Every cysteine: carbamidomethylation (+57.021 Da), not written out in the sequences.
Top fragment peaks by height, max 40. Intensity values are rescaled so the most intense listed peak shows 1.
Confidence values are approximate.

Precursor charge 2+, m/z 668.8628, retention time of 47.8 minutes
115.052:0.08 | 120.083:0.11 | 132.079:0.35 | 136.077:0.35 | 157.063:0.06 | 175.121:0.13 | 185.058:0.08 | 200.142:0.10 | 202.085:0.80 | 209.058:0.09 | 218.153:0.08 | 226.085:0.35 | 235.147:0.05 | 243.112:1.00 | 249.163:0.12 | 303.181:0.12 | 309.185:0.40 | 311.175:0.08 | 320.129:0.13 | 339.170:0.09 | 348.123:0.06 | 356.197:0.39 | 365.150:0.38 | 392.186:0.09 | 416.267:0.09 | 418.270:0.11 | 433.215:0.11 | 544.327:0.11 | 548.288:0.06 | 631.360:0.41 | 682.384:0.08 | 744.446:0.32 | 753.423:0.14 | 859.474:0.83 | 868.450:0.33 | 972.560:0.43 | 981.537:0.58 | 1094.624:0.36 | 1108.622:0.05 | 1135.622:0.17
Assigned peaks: 175.121 = y1 +R | 303.181 = y2 +Q | 416.267 = y3 +I | 544.327 = y4 +Q | 631.360 = y5 +S | 744.446 = y6 +L | 859.474 = y7 +D | 972.560 = y8 +L | 1135.622 = y9 +Y | 202.085 = b2 +SN | 365.150 = b3 +Y | 185.058 = b2-NH3 | 348.123 = b3-NH3 | 392.186 = internal YLD | 136.077 = imm. Y
Leading candidate: SNYLDLSQIQR
Probability correct: 0.90
Modifications: none
Calculated mass: 1335.6783 Da
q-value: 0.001
Observed mass: 1335.711 Da
Order not shown by the fragments: S1-N2

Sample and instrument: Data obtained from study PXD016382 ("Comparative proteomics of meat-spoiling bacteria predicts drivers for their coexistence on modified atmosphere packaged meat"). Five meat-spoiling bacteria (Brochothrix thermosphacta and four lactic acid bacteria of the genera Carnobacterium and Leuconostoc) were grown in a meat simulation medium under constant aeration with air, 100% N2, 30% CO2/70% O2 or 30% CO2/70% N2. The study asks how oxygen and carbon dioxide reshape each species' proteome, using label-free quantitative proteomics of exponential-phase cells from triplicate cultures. Sample details: material: bacterial cells; medium: meat simulation medium; time: exponential growth phase. Proteolytic enzyme: trypsin. Peptides were fragmented with HCD and the spectra were recorded on Q Exactive HF-X.